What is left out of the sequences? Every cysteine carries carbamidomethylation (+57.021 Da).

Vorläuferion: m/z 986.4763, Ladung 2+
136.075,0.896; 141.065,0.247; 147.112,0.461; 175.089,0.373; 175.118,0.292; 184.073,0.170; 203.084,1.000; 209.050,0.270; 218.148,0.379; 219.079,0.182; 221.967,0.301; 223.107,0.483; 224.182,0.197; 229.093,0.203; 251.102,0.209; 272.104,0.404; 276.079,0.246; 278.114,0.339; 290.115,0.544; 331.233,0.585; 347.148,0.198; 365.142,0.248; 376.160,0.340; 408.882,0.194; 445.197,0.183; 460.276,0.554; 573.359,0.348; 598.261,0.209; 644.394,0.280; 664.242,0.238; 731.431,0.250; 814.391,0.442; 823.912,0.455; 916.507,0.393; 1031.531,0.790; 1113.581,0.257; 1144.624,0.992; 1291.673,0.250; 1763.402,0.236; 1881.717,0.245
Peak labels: 136.075 = imm(Y) | 147.112 = y1 | 175.089 = a2 | 203.084 = b2 | 218.148 = y2 | 219.079 = internal-MS | 223.107 = internal-SY-CO | 229.093 = internal-NN | 251.102 = internal-SY | 272.104 = b3-H2O | 278.114 = internal-YN | 290.115 = b3 | 331.233 = y3 | 365.142 = internal-SYN | 376.160 = internal-NNF | 460.276 = y4 | 573.359 = y5 | 644.394 = y6 | 664.242 = b6-NH3 | 731.431 = y7 | 916.507 = y9 | 1031.531 = y10 | 1144.624 = y11 | 1291.673 = y12
Proposed sequence: AMSYNNFLDANSALELAK (99%)
Molecular formula: C86H134N22O29S
Explained intensity: 72%
Cleavages seen: 13 of 17
From protein: Bifunctional purine biosynthesis protein PurH (purH, A0A0K2GBZ2)
Residues: 249-266
Organism: Nitrospira moscoviensis
Order not shown by the fragments: A1-M2, Y4-N6, A10-N11

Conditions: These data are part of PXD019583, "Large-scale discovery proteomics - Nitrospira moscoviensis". The sample comes from Nitrospira moscoviensis. Protease: trypsin. Source instrument: Q Exactive.